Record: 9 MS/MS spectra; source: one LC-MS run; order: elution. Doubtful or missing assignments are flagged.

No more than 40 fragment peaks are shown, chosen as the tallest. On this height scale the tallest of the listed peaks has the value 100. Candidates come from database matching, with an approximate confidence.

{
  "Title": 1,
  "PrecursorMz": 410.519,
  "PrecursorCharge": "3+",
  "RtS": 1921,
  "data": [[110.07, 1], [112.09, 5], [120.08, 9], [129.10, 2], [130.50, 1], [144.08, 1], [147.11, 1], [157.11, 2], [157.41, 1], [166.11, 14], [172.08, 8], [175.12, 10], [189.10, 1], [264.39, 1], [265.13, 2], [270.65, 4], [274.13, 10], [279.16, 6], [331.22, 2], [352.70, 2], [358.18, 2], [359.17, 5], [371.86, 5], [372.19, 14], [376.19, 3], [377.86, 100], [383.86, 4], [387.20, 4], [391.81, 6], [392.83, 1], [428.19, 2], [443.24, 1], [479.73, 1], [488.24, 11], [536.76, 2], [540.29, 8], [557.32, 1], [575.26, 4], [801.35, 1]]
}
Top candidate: RSDS(+79.97)FPERR
Estimated probability: 98%
Share of listed intensity explained: 74%; Backbone bonds with an ion: 5 of 8; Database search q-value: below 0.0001; Neutral mass: 1228.535 Da; Residues whose order the peaks leave open: R1-D3, P6-E7
Ions assigned:
ion	m/z
imm(R-NH3)	112.09
imm(F)	120.08
y1-H2O	157.11
y2^2+	166.11
y1	175.12
y4-NH3^2+	270.65
y4^2+	279.16
y2	331.22
y5^2+	352.70
b3	359.17
parent-H3PO4^3+	377.86
y6-H3PO4^2+	387.20
b4-H3PO4	428.19
y3-NH3	443.24
y8-H3PO4^2+	488.24
y4-NH3	540.29
y4	557.32
b5-H3PO4	575.26
b7-H3PO4	801.35

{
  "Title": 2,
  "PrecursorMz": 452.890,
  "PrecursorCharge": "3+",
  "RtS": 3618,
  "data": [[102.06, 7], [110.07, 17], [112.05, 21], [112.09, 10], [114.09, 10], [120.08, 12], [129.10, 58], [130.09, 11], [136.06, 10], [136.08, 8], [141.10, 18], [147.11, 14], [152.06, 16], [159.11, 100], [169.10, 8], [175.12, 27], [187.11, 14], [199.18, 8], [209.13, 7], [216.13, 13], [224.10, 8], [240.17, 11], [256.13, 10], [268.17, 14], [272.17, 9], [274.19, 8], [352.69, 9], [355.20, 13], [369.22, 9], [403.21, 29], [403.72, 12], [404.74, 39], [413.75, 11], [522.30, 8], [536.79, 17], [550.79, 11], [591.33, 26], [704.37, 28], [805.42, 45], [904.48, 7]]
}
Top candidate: SVS(+79.97)VVTGSEQKR
Estimated probability: 98%
Share of listed intensity explained: 45%; Backbone bonds with an ion: 5 of 11; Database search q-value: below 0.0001; Neutral mass: 1355.648 Da; Residues whose order the peaks leave open: S1-V2, S3-V4, G7-K11
Ions assigned:
ion	m/z
imm(E)	102.06
imm(R-NH3)	112.09
a2	159.11
b2-H2O	169.10
y1	175.12
b2	187.11
b3-H3PO4	256.13
y6^2+	352.69
b4-H3PO4	355.20
y7^2+	403.21
y10-H3PO4^2+	536.79
y6	704.37
y7	805.42
y8	904.48

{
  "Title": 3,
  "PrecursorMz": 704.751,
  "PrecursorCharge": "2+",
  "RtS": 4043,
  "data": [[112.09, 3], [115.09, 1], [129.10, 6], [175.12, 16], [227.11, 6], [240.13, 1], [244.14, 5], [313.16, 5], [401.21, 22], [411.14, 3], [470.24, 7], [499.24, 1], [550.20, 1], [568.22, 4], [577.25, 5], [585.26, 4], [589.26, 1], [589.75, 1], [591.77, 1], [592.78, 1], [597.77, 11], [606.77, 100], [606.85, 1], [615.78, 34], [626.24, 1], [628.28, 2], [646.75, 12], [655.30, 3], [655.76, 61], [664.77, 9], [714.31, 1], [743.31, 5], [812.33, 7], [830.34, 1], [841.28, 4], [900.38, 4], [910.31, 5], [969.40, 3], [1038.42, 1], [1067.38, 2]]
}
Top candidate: SRS(+79.97)WEDS(+79.97)PER
Estimated probability: 99%
Share of listed intensity explained: 44%; Backbone bonds with an ion: 5 of 9; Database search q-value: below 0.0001; Neutral mass: 1407.487 Da; Residues whose order the peaks leave open: S1-R2, W4-D6, P8-E9
Ions assigned:
ion	m/z
imm(R-NH3)	112.09
y1	175.12
b2-NH3	227.11
b2	244.14
b3-H3PO4	313.16
y3	401.21
b3	411.14
y4-H3PO4	470.24
b4-H3PO4	499.24
y4-H2O	550.20
y5-H3PO4	585.26
b5-H3PO4	628.28
parent-H3PO4^2+	655.76
y6-H3PO4	714.31
b6-H3PO4	743.31
b6	841.28
y7-H3PO4	900.38
b7-H3PO4	910.31
y8-H3PO4	1067.38

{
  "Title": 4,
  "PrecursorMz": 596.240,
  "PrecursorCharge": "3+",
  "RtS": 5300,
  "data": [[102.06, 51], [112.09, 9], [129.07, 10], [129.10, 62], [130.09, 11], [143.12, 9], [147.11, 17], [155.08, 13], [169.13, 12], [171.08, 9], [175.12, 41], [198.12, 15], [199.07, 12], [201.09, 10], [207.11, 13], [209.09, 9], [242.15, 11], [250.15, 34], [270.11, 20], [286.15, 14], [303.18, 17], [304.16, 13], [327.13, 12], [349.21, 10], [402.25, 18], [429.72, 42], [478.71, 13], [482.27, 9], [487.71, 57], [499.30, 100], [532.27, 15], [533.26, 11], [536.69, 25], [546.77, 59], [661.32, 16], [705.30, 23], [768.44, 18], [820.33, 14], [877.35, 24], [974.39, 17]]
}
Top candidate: AGLESGAEPGDGDS(+79.97)DTTK
Estimated probability: 95%
Share of listed intensity explained: 39%; Backbone bonds with an ion: 5 of 17; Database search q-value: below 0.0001; Neutral mass: 1785.698 Da; Residues whose order the peaks leave open: A1-G2, E4-E8, P9-D15
Ions assigned:
ion	m/z
imm(E)	102.06
b2	129.07
y1-H2O	129.10
y1-NH3	130.09
y1	147.11
b3	242.15
int PGD	270.11
int PGDG	327.13
y3	349.21
y10-H3PO4^2+	487.71
y10^2+	536.69
y7-H3PO4	705.30
y8-H3PO4	820.33
y9-H3PO4	877.35

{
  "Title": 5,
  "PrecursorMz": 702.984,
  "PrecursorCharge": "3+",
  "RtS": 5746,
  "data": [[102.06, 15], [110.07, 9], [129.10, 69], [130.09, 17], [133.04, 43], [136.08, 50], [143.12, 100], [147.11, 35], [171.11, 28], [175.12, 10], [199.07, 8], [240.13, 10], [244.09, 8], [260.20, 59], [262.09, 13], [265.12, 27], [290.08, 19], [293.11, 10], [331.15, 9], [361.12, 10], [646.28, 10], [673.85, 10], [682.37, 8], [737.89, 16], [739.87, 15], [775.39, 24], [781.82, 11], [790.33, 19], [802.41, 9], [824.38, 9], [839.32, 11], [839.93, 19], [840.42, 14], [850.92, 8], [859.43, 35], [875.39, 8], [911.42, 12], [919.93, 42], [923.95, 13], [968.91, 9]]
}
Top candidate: AVC(+57.02)EADQS(+79.97)HGGPRSLSDIK
Estimated probability: 40%
Close rivals: AVC(+57.02)EADQSHGGPRS(+79.97)LSDIK - 25%; AVC(+57.02)EADQSHGGPRSLS(+79.97)DIK - 25%
Too few site-determining ions to place the modification firmly.
Neutral mass: 2105.930 Da
Ions assigned, assuming the first:
ion	m/z
imm(E)	102.06
imm(H)	110.07
y1-H2O	129.10
y1-NH3	130.09
imm(C(cam))	133.04
a2	143.12
y1	147.11
b2	171.11
int DQ	244.09
y2	260.20
int C(+57.02)E-CO	262.09
int C(+57.02)E	290.08
b3	331.15
int C(+57.02)EA	361.12
y17^3+	646.28
y14-H3PO4^2+	739.87
y15-H3PO4^2+	775.39
y15^2+	824.38
b17-H3PO4^2+	875.39
y17-H3PO4^2+	919.93
y17^2+	968.91

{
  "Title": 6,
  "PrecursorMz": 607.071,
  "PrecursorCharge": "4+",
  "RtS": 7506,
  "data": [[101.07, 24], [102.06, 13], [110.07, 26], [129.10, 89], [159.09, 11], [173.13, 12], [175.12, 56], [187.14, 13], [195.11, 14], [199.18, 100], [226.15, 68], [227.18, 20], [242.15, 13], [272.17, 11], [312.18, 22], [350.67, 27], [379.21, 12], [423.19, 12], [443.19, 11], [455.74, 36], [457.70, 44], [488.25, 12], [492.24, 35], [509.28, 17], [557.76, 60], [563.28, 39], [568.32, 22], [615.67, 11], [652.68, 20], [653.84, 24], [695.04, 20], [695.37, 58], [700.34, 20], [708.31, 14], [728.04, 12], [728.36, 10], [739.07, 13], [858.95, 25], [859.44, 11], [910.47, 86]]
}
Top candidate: LLQQKLS(+79.97)LDGNPKPIHGTTER
Estimated probability: 90%
Share of listed intensity explained: 54%; Backbone bonds with an ion: 7 of 20; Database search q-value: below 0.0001; Neutral mass: 2424.255 Da; Residues whose order the peaks leave open: Q3-D9, G10-N11, P12-K13, P14-I15, G17-E20
Ions assigned:
ion	m/z
imm(Q)	101.07
imm(E)	102.06
imm(H)	110.07
y1	175.12
a2	199.18
int PK	226.15
b2	227.18
int LQ	242.15
y6^2+	350.67
y10^3+	379.21
y8^2+	455.74
y4-H2O	488.25
y5	563.28
y10^2+	568.32
y12^2+	653.84
y6	700.34
y16-H3PO4^2+	858.95
y8	910.47

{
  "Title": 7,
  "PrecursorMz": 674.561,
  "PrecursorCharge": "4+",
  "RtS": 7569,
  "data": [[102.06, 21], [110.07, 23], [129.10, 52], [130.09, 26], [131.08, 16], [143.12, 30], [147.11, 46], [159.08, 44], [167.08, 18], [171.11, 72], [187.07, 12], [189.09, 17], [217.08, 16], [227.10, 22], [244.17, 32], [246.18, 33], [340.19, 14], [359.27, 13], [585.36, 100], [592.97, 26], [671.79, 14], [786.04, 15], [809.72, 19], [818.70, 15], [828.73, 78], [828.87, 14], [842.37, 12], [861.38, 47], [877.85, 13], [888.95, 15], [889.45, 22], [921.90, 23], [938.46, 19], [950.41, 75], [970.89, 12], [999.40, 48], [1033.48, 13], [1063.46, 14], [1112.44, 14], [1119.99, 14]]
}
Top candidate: LGADESEEEGRRGSLS(+79.97)NAGDPEIVK
Estimated probability: 30%
Close rivals: LGADES(+79.97)EEEGRRGSLSNAGDPEIVK - 30%; LGADESEEEGRRGS(+79.97)LSNAGDPEIVK - 25%
Too few site-determining ions to place the modification firmly.
Neutral mass: 2694.215 Da
Ions assigned, assuming the first:
ion	m/z
imm(E)	102.06
y1-H2O	129.10
y1-NH3	130.09
a2	143.12
y1	147.11
int AD-CO	159.08
b2	171.11
int AD	187.07
int ES-CO	189.09
int ES	217.08
int PE	227.10
y2	246.18
int PEI	340.19
y3	359.27
y5	585.36
y22^3+	818.70
y23^3+	842.37
y24^3+	861.38
b10-H2O	999.40
b22-H3PO4^2+	1119.99

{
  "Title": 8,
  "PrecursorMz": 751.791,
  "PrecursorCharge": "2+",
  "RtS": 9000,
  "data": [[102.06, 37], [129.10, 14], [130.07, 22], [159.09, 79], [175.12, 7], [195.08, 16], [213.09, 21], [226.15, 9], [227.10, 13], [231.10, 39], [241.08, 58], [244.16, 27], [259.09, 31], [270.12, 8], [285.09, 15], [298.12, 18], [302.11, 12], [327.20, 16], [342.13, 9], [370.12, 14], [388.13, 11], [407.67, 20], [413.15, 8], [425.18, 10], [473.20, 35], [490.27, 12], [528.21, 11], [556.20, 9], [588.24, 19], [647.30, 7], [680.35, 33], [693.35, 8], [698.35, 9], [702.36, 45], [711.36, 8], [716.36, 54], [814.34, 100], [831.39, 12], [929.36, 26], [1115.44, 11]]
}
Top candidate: EEEWDPEYT(+79.97)PK
Estimated probability: 99%
Share of listed intensity explained: 72%; Backbone bonds with an ion: 7 of 10; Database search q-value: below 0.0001; Neutral mass: 1501.567 Da; Residues whose order the peaks leave open: P6-E7, P10-K11
Ions assigned:
ion	m/z
a1	102.06
y1-H2O	129.10
imm(W)	159.09
int DP	213.09
y2-H2O	226.15
a2	231.10
b2-H2O	241.08
y2	244.16
b2	259.09
int WD	302.11
y3-H3PO4	327.20
int DPE	342.13
b3-H2O	370.12
b3	388.13
y6^2+	407.67
y3	425.18
y4-H3PO4	490.27
int EWDP	528.21
b4-H2O	556.20
y4	588.24
y6-H3PO4	716.36
y6	814.34
y7-H3PO4	831.39
y7	929.36
y8	1115.44

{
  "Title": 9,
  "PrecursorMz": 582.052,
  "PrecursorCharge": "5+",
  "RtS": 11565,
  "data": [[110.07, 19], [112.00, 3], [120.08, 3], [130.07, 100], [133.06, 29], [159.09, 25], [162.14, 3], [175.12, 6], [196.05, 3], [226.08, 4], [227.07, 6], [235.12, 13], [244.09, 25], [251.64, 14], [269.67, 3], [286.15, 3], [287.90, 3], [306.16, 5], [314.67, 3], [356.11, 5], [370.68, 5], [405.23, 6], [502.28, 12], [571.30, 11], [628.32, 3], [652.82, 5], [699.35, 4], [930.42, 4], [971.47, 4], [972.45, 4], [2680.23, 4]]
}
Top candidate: DQEPDVHYDFEPHVSANAWS(+79.97)PVMR
Estimated probability: 90%
Share of listed intensity explained: 47%; Backbone bonds with an ion: 5 of 23; Neutral mass: 2905.224 Da; Residues whose order the peaks leave open: D1-Q2, E3-S20
Ions assigned:
ion	m/z
imm(H)	110.07
imm(F)	120.08
imm(W)	159.09
y1	175.12
b2-H2O	226.08
b2-NH3	227.07
int PH	235.12
b2	244.09
y4^2+	251.64
y5-H3PO4^2+	286.15
y2	306.16
b3-NH3	356.11
y3	405.23
y4	502.28
y5-H3PO4	571.30

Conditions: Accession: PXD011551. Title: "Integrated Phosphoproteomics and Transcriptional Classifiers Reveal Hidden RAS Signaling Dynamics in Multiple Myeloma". The sample analysed here came from Homo sapiens. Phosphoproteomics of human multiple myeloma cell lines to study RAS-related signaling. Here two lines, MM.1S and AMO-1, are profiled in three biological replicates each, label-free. Enzyme used for proteolysis: trypsin. Data were collected with HCD fragmentation on Q Exactive Plus.